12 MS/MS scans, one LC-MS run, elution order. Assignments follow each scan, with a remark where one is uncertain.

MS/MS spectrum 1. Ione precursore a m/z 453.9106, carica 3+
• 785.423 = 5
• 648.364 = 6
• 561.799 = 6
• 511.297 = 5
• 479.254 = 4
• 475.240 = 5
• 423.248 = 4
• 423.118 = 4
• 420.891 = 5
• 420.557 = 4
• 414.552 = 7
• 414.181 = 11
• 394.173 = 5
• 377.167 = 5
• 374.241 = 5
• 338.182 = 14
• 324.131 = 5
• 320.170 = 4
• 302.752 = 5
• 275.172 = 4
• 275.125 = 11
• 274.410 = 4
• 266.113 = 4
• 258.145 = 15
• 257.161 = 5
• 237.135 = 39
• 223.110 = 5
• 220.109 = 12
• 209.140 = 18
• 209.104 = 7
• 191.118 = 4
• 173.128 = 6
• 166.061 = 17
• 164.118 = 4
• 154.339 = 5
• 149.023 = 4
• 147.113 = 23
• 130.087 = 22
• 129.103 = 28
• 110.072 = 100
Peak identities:
147.113 → y1
275.172 → y2
374.241 → y3
511.297 → y4
648.364 → y5
785.423 → y6
561.799 → y9²⁺
420.557 → y10³⁺
237.135 → b2
338.182 → b3
129.103 → y1-H2O
130.087 → y1-NH3
257.161 → y2-H2O
258.145 → y2-NH3
320.170 → b3-H2O
209.140 → a2
275.125 → int(HH)
475.240 → int(HTVH)
110.072 → immonium H
420.891 → y10³⁺ isotope
Matches:
1. VHTVHHHHVQK at M+1 - 0.99
Mods: none
Cleavages seen: 9 of 10
Observed mass: 1358.710 Da (M+1 peak)
Residues the ladder does not order: V4-H5

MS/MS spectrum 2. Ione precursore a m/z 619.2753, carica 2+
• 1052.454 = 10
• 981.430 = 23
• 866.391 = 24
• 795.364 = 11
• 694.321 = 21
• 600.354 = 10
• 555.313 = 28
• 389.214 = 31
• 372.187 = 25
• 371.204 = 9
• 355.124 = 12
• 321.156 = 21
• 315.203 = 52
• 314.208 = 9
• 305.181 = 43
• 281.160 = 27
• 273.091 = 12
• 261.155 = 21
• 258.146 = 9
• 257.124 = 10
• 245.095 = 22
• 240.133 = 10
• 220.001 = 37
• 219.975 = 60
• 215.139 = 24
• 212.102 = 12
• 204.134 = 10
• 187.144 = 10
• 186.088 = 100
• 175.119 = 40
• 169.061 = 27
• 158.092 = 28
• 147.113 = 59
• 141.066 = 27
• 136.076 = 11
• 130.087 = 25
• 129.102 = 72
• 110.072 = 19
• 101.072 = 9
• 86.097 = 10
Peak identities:
147.113 → y1
261.155 → y2
389.214 → y3
694.321 → y5
795.364 → y6
866.391 → y7
981.430 → y8
1052.454 → y9
186.088 → b2
257.124 → b3
129.102 → y1-H2O
130.087 → y1-NH3
371.204 → y3-H2O
372.187 → y3-NH3
169.061 → b2-NH3
355.124 → b4-NH3
158.092 → a2
101.072 → immonium Q
Matches:
1. ANADATSW(+31.99)QNK - 0.90
Mods: dioxidation on W8
Cleavages seen: 8 of 10
Observed mass: 1236.536 Da
Residues the ladder does not order: A1-N2, S7-W8

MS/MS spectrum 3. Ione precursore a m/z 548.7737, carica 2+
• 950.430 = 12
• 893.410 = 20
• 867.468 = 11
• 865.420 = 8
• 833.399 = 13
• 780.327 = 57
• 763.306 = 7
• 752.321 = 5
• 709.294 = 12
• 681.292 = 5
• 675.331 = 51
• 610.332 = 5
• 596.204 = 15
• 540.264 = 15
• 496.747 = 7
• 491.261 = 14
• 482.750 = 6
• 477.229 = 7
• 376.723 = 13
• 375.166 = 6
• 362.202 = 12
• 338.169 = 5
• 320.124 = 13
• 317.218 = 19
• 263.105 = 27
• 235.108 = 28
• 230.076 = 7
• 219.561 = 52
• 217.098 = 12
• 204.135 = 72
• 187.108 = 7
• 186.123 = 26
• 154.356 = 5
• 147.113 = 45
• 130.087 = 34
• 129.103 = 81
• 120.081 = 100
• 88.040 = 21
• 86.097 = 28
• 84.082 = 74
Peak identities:
147.113 → y1
204.135 → y2
317.218 → y3
376.723 → y7²⁺
867.468 → y8
491.261 → y9²⁺
230.076 → b2
596.204 → b5
709.294 → b6
780.327 → b7
893.410 → b8
950.430 → b9
129.103 → y1-H2O
130.087 → y1-NH3
186.123 → y2-H2O
187.108 → y2-NH3
482.750 → y9-NH3²⁺
763.306 → b7-NH3
88.040 → a1
681.292 → a6
865.420 → a8
540.264 → precursor-NH3²⁺
84.082 → immonium K-NH3
86.097 → immonium L/I
Matches:
1. DNDGH(+57.02)LALGK - 0.75
Observed mass: 1095.533 Da

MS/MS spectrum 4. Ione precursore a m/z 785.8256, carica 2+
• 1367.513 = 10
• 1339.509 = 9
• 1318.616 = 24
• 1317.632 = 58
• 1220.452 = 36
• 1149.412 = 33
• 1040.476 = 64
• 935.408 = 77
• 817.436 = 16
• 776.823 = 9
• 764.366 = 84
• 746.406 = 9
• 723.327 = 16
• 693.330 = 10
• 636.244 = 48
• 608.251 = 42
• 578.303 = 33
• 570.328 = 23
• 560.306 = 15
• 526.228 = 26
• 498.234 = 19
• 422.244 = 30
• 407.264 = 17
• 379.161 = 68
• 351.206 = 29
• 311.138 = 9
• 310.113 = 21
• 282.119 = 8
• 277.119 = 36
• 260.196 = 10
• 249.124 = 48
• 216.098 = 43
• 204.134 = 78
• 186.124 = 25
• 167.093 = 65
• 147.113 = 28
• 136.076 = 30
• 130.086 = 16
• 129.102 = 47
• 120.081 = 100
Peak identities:
147.113 → y1
204.134 → y2
351.206 → y3
422.244 → y4
723.327 → y7
935.408 → y9
636.244 → b4
1149.412 → b9
1220.452 → b10
1367.513 → b11
129.102 → y1-H2O
130.086 → y1-NH3
186.124 → y2-H2O
608.251 → a4
776.823 → precursor-H2O²⁺
120.081 → immonium F
136.076 → immonium Y
Matches:
1. YYDH(+57.02)PDGEDAFGK - 0.50
2. (+57.02)-YYDHPDGEDAFGK - 0.20
Same sequence; the site is what is uncertain.
Observed mass: 1569.637 Da

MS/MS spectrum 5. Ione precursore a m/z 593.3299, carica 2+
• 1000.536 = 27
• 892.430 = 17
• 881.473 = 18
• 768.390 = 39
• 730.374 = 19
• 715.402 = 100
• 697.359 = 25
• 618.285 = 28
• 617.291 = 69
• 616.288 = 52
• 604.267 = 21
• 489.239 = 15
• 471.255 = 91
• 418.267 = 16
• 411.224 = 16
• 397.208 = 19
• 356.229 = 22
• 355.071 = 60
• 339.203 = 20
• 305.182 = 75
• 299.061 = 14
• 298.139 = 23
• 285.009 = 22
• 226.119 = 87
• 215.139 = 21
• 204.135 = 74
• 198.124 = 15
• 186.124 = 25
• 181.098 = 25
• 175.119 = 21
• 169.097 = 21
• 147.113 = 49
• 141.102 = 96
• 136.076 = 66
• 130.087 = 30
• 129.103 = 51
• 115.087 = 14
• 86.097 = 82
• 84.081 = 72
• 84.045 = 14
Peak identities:
147.113 → y1
204.135 → y2
305.182 → y3
418.267 → y4
715.402 → y7
1000.536 → y10
356.229 → b3
471.255 → b4
697.359 → b6
768.390 → b7
881.473 → b8
129.103 → y1-H2O
130.087 → y1-NH3
186.124 → y2-H2O
226.119 → b2-NH3
339.203 → b3-NH3
215.139 → int(LT)
298.139 → int(PEA)
411.224 → int(PEAL)
84.045 → immonium E-H2O
84.081 → immonium K-NH3
86.097 → immonium L/I
Matches:
1. K(+57.02)GLDPEALTGK - 0.70
Observed mass: 1184.645 Da

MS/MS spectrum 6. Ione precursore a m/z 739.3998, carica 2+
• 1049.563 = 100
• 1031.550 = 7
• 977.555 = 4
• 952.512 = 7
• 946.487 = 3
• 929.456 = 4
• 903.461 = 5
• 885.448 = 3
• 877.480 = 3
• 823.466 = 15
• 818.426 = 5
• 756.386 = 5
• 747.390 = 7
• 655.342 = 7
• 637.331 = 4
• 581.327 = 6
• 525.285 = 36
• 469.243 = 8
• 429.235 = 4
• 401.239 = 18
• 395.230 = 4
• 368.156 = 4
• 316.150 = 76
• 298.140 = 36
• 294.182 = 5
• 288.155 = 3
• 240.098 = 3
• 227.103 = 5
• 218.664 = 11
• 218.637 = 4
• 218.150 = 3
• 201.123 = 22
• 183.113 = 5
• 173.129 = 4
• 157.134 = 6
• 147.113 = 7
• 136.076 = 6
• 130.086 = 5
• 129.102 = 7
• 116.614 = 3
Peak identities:
147.113 → y1
294.182 → y2
395.230 → y3
581.327 → y5
823.466 → y7
952.512 → y8
1049.563 → y9
525.285 → y9²⁺
201.123 → b2
316.150 → b3
429.235 → b4
129.102 → y1-H2O
130.086 → y1-NH3
1031.550 → y9-H2O
183.113 → b2-H2O
298.140 → b3-H2O
173.129 → a2
288.155 → a3
401.239 → a4
227.103 → int(PE)
469.243 → int(PEGK(+57.02))
655.342 → int(PEGK(+57.02)SV)
Matches:
1. LSDIPEGK(+57.02)SVTFK - 0.75
Observed mass: 1476.785 Da

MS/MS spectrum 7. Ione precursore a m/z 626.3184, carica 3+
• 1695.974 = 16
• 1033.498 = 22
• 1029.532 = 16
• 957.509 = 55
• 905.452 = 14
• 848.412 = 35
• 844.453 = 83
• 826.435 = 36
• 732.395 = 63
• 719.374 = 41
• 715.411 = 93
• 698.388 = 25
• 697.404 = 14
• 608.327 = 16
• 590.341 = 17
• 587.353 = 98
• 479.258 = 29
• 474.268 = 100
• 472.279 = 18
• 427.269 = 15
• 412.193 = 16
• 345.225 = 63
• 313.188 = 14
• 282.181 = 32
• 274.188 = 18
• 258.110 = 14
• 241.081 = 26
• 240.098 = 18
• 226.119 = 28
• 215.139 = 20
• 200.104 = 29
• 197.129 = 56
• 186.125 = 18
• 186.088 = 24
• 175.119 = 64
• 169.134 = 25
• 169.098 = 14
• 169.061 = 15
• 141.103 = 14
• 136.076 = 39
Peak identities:
175.119 → y1
274.188 → y2
345.225 → y3
474.268 → y4
587.353 → y5
715.411 → y6
844.453 → y7
1029.532 → y9
427.269 → b4
719.374 → b6
848.412 → b7
1033.498 → b9
697.404 → y6-H2O
698.388 → y6-NH3
282.181 → b2-NH3
141.103 → b2-H2O²⁺
186.088 → int(GQ)
240.098 → int(QE-H2O)
258.110 → int(QE)
136.076 → immonium Y
Matches:
1. LK(+57.02)GAYEEGQEQLEAVR - 0.55
2. (+57.02)-LKGAYEEGQEQLEAVR - 0.15
Same sequence; the site is what is uncertain.
Observed mass: 1875.933 Da

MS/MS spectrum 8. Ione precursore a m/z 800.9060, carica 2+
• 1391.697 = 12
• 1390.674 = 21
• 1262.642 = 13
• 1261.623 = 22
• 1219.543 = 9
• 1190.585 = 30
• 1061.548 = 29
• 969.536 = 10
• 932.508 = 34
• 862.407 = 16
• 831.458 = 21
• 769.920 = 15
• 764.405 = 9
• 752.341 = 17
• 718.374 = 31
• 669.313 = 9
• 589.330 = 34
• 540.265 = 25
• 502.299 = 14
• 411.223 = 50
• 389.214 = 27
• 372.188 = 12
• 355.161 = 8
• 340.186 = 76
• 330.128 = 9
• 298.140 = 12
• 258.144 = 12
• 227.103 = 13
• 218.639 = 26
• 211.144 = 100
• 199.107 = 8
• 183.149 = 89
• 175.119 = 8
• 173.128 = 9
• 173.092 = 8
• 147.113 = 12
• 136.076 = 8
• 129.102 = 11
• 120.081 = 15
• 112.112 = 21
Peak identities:
147.113 → y1
389.214 → y3
502.299 → y4
589.330 → y5
718.374 → y6
831.458 → y7
932.508 → y8
1061.548 → y9
1190.585 → y10
1261.623 → y11
1390.674 → y12
211.144 → b2
340.186 → b3
411.223 → b4
540.265 → b5
669.313 → b6
129.102 → y1-H2O
258.144 → y2-NH3
372.188 → y3-NH3
752.341 → b7-H2O
112.112 → a1
183.149 → a2
330.128 → int(EAE)
Matches:
1. (+26.02)-LAEAEETIESLNQK - 0.90
Mods: an acetaldehyde adduct on the N-terminus
Cleavages seen: 11 of 13
Observed mass: 1599.797 Da
Residues the ladder does not order: L1-A2, N12-Q13

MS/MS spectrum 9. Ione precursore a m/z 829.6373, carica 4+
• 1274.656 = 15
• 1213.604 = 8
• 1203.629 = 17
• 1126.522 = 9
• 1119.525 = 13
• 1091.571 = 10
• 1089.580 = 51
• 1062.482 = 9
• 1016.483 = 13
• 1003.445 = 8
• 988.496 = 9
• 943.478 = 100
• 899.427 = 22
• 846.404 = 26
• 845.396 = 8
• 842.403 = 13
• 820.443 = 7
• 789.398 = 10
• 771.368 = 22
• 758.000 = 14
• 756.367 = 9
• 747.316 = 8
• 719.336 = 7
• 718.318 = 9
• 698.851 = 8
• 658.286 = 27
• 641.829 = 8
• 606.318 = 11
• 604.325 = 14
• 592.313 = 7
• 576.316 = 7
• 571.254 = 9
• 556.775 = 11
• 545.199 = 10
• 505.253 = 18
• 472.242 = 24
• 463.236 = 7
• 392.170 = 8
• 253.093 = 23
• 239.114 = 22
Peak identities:
392.170 → y3
505.253 → y4
604.325 → y5
789.398 → y7
943.478 → y9
472.242 → y9²⁺
1213.604 → y12
845.396 → y16²⁺
1016.483 → y19²⁺
1126.522 → y21²⁺
253.093 → b2
545.199 → b4
658.286 → b5
771.368 → b6
842.403 → b7
899.427 → b8
1062.482 → b9
758.000 → b20³⁺
Matches:
1. HDYELLAGYGYGWVHDSHGNVPGNAVLC(+57.02)GR at M+2 - 0.99
Mods: carbamidomethylation on C28
Cleavages seen: 16 of 29
Observed mass: 3314.520 Da (M+2 peak)
Residues the ladder does not order: H1-D2, Y3-E4, G10-Y11, G12-V14, H15-H18, G19-N20, P22-G23, N24-A25, C28-R30

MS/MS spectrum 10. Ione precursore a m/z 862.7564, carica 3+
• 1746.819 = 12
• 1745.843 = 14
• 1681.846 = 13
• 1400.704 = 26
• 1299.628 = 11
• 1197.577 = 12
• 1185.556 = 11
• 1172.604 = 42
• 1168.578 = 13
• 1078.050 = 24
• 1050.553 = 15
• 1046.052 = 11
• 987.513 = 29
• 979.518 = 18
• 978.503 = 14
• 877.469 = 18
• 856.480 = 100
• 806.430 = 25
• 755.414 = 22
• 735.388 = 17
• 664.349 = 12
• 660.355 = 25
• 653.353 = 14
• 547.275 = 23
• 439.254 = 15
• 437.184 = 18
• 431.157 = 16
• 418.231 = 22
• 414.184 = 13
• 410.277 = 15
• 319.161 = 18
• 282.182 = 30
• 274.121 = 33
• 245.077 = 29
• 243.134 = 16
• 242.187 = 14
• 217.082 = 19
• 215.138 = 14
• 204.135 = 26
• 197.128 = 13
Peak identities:
204.135 → y2
319.161 → y3
418.231 → y4
547.275 → y5
660.355 → y6
856.480 → y8
987.513 → y9
1172.604 → y11
1400.704 → y13
1745.843 → y16
1078.050 → y20²⁺
245.077 → b2
431.157 → b3
1185.556 → b10
1046.052 → y20-CH4SO²⁺
217.082 → a2
197.128 → int(PV)
215.138 → int(LE-CO)
242.187 → int(LK)
243.134 → int(LE)
282.182 → int(PAL)
410.277 → int(PALK)
414.184 → int(PMGQ)
439.254 → int(PVLE)
653.353 → int(PVLEVD)
Matches:
1. DEWPALKPTM(+15.99)PMGQMPVLEVDGK at M+1 - 0.98
Mods: oxidation on M10
Cleavages seen: 12 of 22
Observed mass: 2585.247 Da (M+1 peak)
Residues the ladder does not order: D1-E2, P4-K7, P8-M10, P11-M12, G13-Q14, P16-V17, G22-K23

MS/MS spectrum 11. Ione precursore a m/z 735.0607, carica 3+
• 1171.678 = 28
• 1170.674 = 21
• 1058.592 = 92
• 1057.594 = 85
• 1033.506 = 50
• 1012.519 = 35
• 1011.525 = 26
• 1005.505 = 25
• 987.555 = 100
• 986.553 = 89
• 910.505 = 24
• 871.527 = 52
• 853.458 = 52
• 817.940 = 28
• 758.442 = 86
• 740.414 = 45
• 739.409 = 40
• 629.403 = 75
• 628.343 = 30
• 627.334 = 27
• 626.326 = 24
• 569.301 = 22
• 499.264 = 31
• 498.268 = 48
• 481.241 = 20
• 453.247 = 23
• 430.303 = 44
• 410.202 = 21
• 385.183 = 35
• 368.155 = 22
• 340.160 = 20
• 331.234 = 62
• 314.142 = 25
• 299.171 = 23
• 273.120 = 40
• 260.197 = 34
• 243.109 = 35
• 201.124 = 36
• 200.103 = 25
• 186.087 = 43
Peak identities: -
Matches: no confident match
Observed mass: 2202.160 Da

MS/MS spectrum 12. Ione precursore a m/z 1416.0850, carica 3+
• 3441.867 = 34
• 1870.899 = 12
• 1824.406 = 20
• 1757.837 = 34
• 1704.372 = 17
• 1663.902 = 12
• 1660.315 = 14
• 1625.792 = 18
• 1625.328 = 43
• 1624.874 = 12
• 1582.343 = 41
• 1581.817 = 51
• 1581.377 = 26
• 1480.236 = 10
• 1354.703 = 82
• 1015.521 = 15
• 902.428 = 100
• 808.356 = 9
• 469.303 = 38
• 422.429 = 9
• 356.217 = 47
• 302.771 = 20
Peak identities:
902.428 → y8
1015.521 → y9
1354.703 → y12
1757.837 → y16
1870.899 → y17
356.217 → b3
469.303 → b4
1663.902 → b31-NH3²⁺
Matches:
1. LLELLQESASPLGVGIEEVHFLLGSC(+57.02)VPELLPAQSSQER at M+1 - 0.60
Observed mass: 4245.233 Da (M+1 peak)

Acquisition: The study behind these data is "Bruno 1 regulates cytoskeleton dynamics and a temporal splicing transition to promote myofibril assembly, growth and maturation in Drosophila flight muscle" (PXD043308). Organism(s): Drosophila melanogaster. The study examines how the CELF family RNA-binding protein Bruno 1 (Bru1) controls myofibril assembly, growth and maturation and a developmental splicing transition in Drosophila indirect flight muscle. Whole-proteome label-free mass spectrometry compared control (w1118) and bru1 mutant (bru1M2) flight muscle at 72 h after puparium formation and in 1-day adults, with 4 biological replicates per genotype, alongside mRNA-Seq. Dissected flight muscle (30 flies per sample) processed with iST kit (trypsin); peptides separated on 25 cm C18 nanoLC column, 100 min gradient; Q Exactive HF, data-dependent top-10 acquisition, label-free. Recorded for this sample: material: flight muscle. Peptides were produced with trypsin as the protease. The instrument in this experiment was Q Exactive HF; ions were fragmented by HCD.